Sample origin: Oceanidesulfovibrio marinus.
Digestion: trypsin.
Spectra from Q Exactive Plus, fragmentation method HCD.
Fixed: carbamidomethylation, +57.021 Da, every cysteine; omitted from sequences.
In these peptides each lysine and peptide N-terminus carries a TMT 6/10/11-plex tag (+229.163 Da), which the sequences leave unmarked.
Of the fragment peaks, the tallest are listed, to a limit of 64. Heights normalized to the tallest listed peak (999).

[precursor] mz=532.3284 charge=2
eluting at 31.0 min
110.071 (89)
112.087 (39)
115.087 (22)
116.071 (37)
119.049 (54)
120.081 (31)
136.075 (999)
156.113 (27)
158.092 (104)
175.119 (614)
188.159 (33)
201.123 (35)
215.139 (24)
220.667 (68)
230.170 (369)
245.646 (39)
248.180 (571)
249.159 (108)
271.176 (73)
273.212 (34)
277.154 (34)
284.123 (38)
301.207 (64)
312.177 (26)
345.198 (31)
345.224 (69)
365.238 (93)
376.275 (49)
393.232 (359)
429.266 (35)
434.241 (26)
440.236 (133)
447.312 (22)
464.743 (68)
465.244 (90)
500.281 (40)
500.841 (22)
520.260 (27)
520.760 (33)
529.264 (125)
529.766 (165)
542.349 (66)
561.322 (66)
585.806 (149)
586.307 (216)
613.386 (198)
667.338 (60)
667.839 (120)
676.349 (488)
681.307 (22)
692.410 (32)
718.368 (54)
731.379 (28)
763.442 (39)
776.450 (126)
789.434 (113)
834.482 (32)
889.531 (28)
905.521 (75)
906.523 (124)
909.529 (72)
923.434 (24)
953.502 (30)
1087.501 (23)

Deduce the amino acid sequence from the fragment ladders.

The precursor appears at m/z 532.3284 with charge 2+; its neutral mass is 1062.642 Da.

y fragments, read from the C-terminus, starting with one water and one proton (19.018):
y1 175.119: +156.101 = R
y? 692.410: +517.291 = a gap consistent with C(+57.02) + K(+229.16)
y? 763.442: +71.032 = A
Beyond the last y ion, up to the whole peptide (MH+): 300.21 = A with the terminal +229.16

b ions, from the N-terminus, starting at a proton (1.007):
b1 301.207: +300.200 = A with the terminal +229.16
b? 429.266: +128.059 = a gap consistent with Q, or A + G
b? 542.349: +113.083 = L/I
b? 613.386: +71.037 = A
b? 776.450: +163.064 = Y
b? 889.531: +113.081 = L/I
What is left from the last b ion to MH+ less water: 156.11 = R

b 429.266 plus y 692.410 differs from the neutral mass plus two protons by 57.02 = G

Matched to AAGLAYLR, 1062.639 Da calc. The steps do not tell L from I, so the letters chosen there are not shown by the ladders.

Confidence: 99%
Peak labels:
ion	m/z
imm(Y)	136.08
y(1)	175.12
intact tag	230.17
b(5)	613.39
b(6)	776.45
y(1)-NH3	158.09
y(2)-NH3	271.18
b(4)	542.35
b(1)	301.21
y(7)	763.44
imm(R-NH3)	112.09
b(3)	429.27
a(1)	273.21
y(6)	692.41
b(7)	889.53
y(3)-NH3	434.24